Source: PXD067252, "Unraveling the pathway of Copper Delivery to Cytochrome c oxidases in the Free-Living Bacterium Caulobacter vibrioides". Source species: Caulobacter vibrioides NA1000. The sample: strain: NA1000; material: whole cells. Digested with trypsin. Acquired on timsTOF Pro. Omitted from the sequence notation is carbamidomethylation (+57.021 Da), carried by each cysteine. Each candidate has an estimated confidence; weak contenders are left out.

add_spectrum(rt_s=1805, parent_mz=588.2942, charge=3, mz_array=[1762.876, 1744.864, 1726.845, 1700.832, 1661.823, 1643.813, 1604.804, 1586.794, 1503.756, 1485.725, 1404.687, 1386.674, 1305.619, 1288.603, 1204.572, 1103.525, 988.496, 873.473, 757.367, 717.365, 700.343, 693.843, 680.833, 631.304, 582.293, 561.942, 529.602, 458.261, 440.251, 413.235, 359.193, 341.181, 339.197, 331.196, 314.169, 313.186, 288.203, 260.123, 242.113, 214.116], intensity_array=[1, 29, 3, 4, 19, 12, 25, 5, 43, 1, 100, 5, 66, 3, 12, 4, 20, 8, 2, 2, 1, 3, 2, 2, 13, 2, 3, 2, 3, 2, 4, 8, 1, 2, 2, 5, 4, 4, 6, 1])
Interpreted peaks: 288.20 y2 +LR, 717.37 y5 +NWE, 873.47 y6 +R, 988.50 y7 +D, 1103.53 y8 +D, 1204.57 y9 +T, 1305.62 y10 +T, 1404.69 y11 +V, 1503.76 y12 +V, 1604.80 y13 +T, 1661.82 y14 +G, 260.12 b3 +TGT, 359.19 b4 +V, 458.26 b5 +V, 700.34 y5-NH3, 1288.60 y10-NH3, 1386.67 y11-H2O, 693.84 y11-H2O++, 1586.79 y13-H2O, 1643.81 y14-H2O, 242.11 b3-H2O, 341.18 b4-H2O, 440.25 b5-H2O, 757.37 b8-H2O, 331.20 a4, 582.29 precursor-H2O+++, 1762.88 precursor
Leading candidate: TGTVVTTDDRNWELR (high, 99%)
PTMs: none; Theoretical neutral mass: 1761.8646 Da; Mass error: -2.2 ppm; Matched intensity: 87%; Bonds covered: 11 of 14; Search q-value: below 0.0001; Protein match: AMP nucleosidase (amn, A0A0H3C461); Protein positions: 372-386; Organism: Caulobacter vibrioides; Order taken from the database: N11-E13, L14-R15